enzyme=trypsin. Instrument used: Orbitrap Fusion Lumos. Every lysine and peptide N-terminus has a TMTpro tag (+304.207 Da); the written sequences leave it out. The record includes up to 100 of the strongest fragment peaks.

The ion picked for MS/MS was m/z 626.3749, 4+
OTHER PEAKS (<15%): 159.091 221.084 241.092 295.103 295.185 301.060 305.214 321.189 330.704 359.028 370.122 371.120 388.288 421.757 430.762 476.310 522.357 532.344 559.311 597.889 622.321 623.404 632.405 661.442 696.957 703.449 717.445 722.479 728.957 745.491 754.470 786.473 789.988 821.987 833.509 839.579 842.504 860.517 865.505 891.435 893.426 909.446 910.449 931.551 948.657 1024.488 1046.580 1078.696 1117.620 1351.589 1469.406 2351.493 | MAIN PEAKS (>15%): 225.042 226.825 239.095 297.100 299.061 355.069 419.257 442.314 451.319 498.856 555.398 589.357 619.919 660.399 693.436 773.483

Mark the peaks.
451.319	y1 +K
442.314	y2^2+ +K
498.856	y3^2+ +L
555.398	y4^2+ +I
619.919	y5^2+ +E
693.436	y6^2+ +M[Oxidation]
728.957	y7^2+ +A
786.473	y8^2+ +D
821.987	y9^2+ +A
865.505	y10^2+ +S
419.257	b1 +N
532.344	b2 +I
589.357	b3 +G
660.399	b4 +A
773.483	b5 +I
860.517	b6 +S
931.551	b7 +A
1046.580	b8 +D
1117.620	b9 +A
661.442	y6-CH4SO^2+
696.957	y7-CH4SO^2+
754.470	y8-CH4SO^2+
789.988	y9-CH4SO^2+
833.509	y10-CH4SO^2+
842.504	b6-H2O
632.405	a4
745.491	a5
305.214	intact tag

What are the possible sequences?
NIGAISADAM[Oxidation]EILKK (secure)

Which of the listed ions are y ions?
y1, y2, y3, y4, y5, y6, y7, y8, y9 and y10.

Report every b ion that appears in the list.
b1, b2, b3, b4, b5, b6, b7, b8 and b9.

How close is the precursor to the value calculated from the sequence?
Calculation gives m/z 626.3750, hence an error of -0.2 ppm.

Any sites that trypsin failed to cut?
The peptide has 1, after K14.